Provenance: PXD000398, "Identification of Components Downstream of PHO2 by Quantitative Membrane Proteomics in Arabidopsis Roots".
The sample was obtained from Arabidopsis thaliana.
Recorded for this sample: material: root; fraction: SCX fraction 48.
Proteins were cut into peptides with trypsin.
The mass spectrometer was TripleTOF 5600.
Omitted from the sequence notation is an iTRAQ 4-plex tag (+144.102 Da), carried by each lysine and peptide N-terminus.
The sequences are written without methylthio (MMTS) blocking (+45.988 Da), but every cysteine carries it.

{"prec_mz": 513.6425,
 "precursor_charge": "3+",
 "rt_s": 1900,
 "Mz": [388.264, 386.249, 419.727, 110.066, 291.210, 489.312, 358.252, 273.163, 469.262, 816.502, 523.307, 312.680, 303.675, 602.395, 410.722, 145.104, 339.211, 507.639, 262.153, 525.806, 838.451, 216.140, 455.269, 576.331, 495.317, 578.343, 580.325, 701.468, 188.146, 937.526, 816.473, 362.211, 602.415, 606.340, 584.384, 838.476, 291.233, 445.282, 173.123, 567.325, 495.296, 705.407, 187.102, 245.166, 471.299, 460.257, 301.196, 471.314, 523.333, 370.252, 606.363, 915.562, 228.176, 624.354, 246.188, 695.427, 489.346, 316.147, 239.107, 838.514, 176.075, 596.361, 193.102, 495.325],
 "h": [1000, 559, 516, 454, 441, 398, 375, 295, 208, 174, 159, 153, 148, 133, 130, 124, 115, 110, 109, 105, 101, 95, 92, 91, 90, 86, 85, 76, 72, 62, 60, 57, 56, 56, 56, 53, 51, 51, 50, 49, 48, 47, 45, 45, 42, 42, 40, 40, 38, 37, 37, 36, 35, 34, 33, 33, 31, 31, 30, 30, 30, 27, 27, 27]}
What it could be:
1) AGIHTVDVLTPK (confidence 99%)
Modifications: only the fixed ones
Formula: C64[13C]6H119N17[15N]2O19
Precursor mass error: -1.0 ppm
Share of listed intensity explained: 75%
Bond coverage: 10 of 11
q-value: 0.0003
Neutral mass: 1537.906 Da
Residues whose order the peaks leave open: A1-G2
Peaks accounted for:
| m/z | ion |
|---|---|
| 291.210 | y1 |
| 388.264 | y2 |
| 489.312 | y3 |
| 245.166 | y3^2+ |
| 602.395 | y4 |
| 701.468 | y5 |
| 816.502 | y6 |
| 915.562 | y7 |
| 273.163 | b2 |
| 386.249 | b3 |
| 523.307 | b4 |
| 262.153 | b4^2+ |
| 624.354 | b5 |
| 312.680 | b5^2+ |
| 362.211 | b6^2+ |
| 838.451 | b7 |
| 419.727 | b7^2+ |
| 937.526 | b8 |
| 469.262 | b8^2+ |
| 525.806 | b9^2+ |
| 576.331 | b10^2+ |
| 370.252 | y2-H2O |
| 471.299 | y3-H2O |
| 584.384 | y4-H2O |
| 606.340 | b5-H2O |
| 303.675 | b5-H2O^2+ |
| 705.407 | b6-H2O |
| 410.722 | b7-H2O^2+ |
| 460.257 | b8-H2O^2+ |
| 567.325 | b10-H2O^2+ |
| 358.252 | a3 |
| 495.317 | a4 |
| 596.361 | a5 |
| 507.639 | precursor-H2O^3+ |
| 316.147 | internal-TVD |